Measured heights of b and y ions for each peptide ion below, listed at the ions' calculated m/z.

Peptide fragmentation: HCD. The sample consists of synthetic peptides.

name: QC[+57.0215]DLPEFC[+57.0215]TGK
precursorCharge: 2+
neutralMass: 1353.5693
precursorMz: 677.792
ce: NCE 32
ms2:
  147.113: 46  # y1
  204.134: 16  # y2
  289.096: 7  # b2
  305.182: 14  # y3
  404.123: 11  # b3
  419.692: 24  # y7++
  465.213: 20  # y4
  517.208: 6  # b4
  612.281: 22  # y5
  741.324: 5  # y6
  743.303: 2  # b6
  838.376: 100  # y7
  890.371: 2  # b7
  951.460: 22  # y8
  1066.487: 13  # y9
  1226.518: 3  # y10

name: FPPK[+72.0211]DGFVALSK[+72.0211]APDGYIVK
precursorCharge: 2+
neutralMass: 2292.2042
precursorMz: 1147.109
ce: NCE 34
ms2:
  147.113: 37  # y1
  245.128: 41  # b2
  246.181: 36  # y2
  359.265: 23  # y3
  542.297: 16  # b4
  579.350: 60  # y5
  714.346: 24  # b6
  791.430: 100  # y7
  862.467: 34  # y8
  1074.057: 93  # b19++
  1149.615: 31  # y10
  1333.736: 26  # y12

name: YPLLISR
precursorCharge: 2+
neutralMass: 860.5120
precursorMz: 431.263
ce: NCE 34
ms2:
  175.119: 31  # y1
  261.123: 10  # b2
  262.151: 9  # y2
  349.732: 20  # y6++
  374.207: 3  # b3
  375.235: 30  # y3
  488.319: 100  # y4
  601.403: 91  # y5
  698.456: 45  # y6

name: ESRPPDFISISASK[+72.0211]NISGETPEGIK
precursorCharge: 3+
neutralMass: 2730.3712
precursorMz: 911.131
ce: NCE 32
ms2:
  147.113: 50  # y1
  159.113: 2  # y3++
  260.197: 10  # y2
  317.218: 7  # y3
  373.183: 21  # b3
  446.261: 3  # y4
  470.236: 14  # b4
  471.738: 5  # b8++
  543.314: 30  # y5
  615.312: 11  # b11++
  644.361: 16  # y6
  682.315: 11  # b6
  716.370: 14  # y13++
  829.384: 24  # b7
  830.425: 28  # y8
  851.426: 10  # b15++
  895.463: 7  # y17++
  907.968: 2  # b16++
  917.457: 100  # y9
  942.468: 19  # b8
  1029.500: 11  # b9
  1131.579: 5  # y21++
  1142.584: 10  # b10
  1143.566: 17  # b21++
  1144.584: 17  # y11
  1229.616: 6  # b11
  1300.653: 16  # b12
  1301.672: 7  # y24++
  1344.701: 1  # y12
  1387.685: 12  # b13
  1589.802: 10  # y15
  1701.844: 2  # b15
  1702.886: 3  # y16

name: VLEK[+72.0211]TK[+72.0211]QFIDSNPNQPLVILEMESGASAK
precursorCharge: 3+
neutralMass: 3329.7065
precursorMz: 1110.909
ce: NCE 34
ms2:
  147.113: 33  # y1
  213.160: 48  # b2
  218.150: 18  # y2
  305.182: 35  # y3
  342.202: 12  # b3
  376.219: 18  # y4
  433.241: 34  # y5
  520.273: 69  # y6
  542.318: 21  # b4
  643.366: 26  # b5
  649.315: 46  # y7
  780.356: 65  # y8
  843.482: 12  # b6
  909.398: 52  # y9
  971.541: 27  # b7
  1022.482: 81  # y10
  1118.609: 33  # b8
  1135.566: 76  # y11
  1231.693: 17  # b9
  1234.635: 40  # y12
  1244.623: 12  # y23++
  1347.719: 16  # y13
  1433.752: 12  # b11
  1444.772: 100  # y14

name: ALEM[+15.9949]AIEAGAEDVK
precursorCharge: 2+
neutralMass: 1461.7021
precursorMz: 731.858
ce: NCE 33
ms2:
  147.113: 56  # y1
  185.128: 62  # b2
  246.181: 35  # y2
  314.171: 35  # b3
  361.208: 21  # y3
  461.206: 38  # b4
  490.251: 16  # y4
  532.244: 20  # b5
  561.288: 14  # y5
  618.309: 51  # y6
  689.346: 55  # y7
  818.389: 100  # y8
  931.473: 58  # y9
  1002.510: 46  # y10
  1149.546: 27  # y11

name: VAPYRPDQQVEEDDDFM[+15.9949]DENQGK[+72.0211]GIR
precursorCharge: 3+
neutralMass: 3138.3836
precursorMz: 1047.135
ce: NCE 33
ms2:
  171.113: 27  # b2
  175.119: 57  # y1
  288.203: 20  # y2
  345.224: 88  # y3
  545.341: 18  # y4
  587.330: 23  # b5
  602.362: 100  # y5
  730.421: 23  # y6
  799.410: 32  # b7
  844.464: 61  # y7
  973.506: 45  # y8
  1055.527: 22  # b9
  1088.533: 79  # y9
  1154.595: 20  # b10
  1235.568: 12  # y10
  1283.638: 16  # b11
  1382.637: 13  # y11
  1412.680: 17  # b12
  1426.601: 24  # b24++

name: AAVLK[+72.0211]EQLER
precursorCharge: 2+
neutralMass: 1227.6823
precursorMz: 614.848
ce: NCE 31
ms2:
  143.081: 36  # b2
  175.119: 100  # y1
  242.150: 84  # b3
  304.162: 17  # y2
  355.234: 25  # b4
  417.246: 29  # y3
  437.735: 11  # y6++
  494.277: 25  # y7++
  543.811: 9  # y8++
  545.304: 25  # y4
  579.330: 20  # y9++
  674.347: 77  # y5
  684.393: 1  # b6
  812.451: 1  # b7
  874.463: 83  # y6
  987.547: 58  # y7
  1086.615: 14  # y8

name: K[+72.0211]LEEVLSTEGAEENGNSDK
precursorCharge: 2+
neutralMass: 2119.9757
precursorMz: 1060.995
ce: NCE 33
ms2:
  147.113: 23  # y1
  262.140: 5  # y2
  314.207: 100  # b2
  349.172: 14  # y3
  443.250: 99  # b3
  463.215: 11  # y4
  520.236: 30  # y5
  572.293: 68  # b4
  634.279: 49  # y6
  671.361: 26  # b5
  763.322: 41  # y7
  784.445: 11  # b6
  892.364: 34  # y8
  963.401: 14  # y9
  1020.423: 66  # y10
  1149.465: 38  # y11
  1250.513: 42  # y12
  1337.545: 79  # y13
  1450.629: 77  # y14
  1549.698: 20  # y15
  1678.740: 14  # y16
  1807.783: 7  # y17

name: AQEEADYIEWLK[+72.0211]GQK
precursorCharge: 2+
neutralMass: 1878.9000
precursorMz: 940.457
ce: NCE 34
ms2:
  147.113: 39  # y1
  200.103: 100  # b2
  275.171: 9  # y2
  329.146: 40  # b3
  332.193: 59  # y3
  458.188: 14  # b4
  529.225: 9  # b5
  532.309: 91  # y4
  645.393: 49  # y5
  831.472: 56  # y6
  960.515: 70  # y7
  1073.599: 42  # y8
  1236.662: 26  # y9
  1351.689: 29  # y10
  1422.726: 24  # y11
  1551.769: 16  # y12
  1680.812: 14  # y13

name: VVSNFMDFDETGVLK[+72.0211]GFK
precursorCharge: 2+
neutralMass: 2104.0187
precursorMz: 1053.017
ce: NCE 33
ms2:
  147.113: 47  # y1
  199.144: 42  # b2
  286.176: 17  # b3
  351.203: 77  # y3
  400.219: 11  # b4
  547.287: 22  # b5
  551.319: 100  # y4
  664.403: 73  # y5
  763.471: 11  # y6
  779.877: 9  # y13++
  820.493: 54  # y7
  921.540: 41  # y8
  1050.583: 29  # y9
  1165.610: 50  # y10
  1312.678: 51  # y11
  1427.705: 53  # y12
  1558.746: 55  # y13
  1705.814: 11  # y14

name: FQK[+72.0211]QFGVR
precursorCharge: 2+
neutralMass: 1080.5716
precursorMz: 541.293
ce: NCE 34
ms2:
  175.119: 16  # y1
  274.187: 4  # y2
  276.134: 16  # b2
  331.209: 17  # y3
  403.730: 4  # y6++
  467.759: 2  # y7++
  476.250: 9  # b3
  478.277: 26  # y4
  604.309: 1  # b4
  606.336: 42  # y5
  751.377: 1  # b5
  806.452: 100  # y6
  934.510: 13  # y7